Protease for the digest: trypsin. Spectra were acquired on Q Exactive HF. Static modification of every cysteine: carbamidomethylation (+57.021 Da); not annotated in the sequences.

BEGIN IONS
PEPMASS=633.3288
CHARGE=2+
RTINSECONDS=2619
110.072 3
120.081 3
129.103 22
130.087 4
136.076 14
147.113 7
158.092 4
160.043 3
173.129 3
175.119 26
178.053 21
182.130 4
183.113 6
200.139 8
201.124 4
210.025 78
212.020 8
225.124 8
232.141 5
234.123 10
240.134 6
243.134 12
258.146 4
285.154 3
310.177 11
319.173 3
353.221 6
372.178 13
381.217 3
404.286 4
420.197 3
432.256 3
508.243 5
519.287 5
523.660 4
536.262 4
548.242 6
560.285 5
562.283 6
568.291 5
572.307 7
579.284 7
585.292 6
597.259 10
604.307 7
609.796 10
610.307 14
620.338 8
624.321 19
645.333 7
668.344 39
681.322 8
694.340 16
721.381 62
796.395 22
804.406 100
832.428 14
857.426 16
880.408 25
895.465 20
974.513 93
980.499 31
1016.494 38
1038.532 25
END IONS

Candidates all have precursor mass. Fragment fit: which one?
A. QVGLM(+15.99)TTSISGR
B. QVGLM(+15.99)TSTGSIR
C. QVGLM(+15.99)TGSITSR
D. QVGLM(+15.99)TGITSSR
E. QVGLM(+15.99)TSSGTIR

A, i.e. QVGLM(+15.99)TTSISGR. b and y ions with a match: 9 for A, 6 for B, 5 for C, 5 for D and 5 for E.

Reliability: secure, 99%
Annotation:
ion	m/z
y(1)-NH3	158.092
y(1)	175.119
a(2)	200.139
y(2)	232.141
int(ISG-H2O)	240.134
int(ISG)	258.146
b(3)	285.154
y(3)	319.173
b(4)-NH3	381.217
y(4)	432.256
y(5)	519.287
y(6)	620.338
p-H2O^2	624.321
y(7)	721.381
b(10)-H2O	1016.494
y(10)	1038.532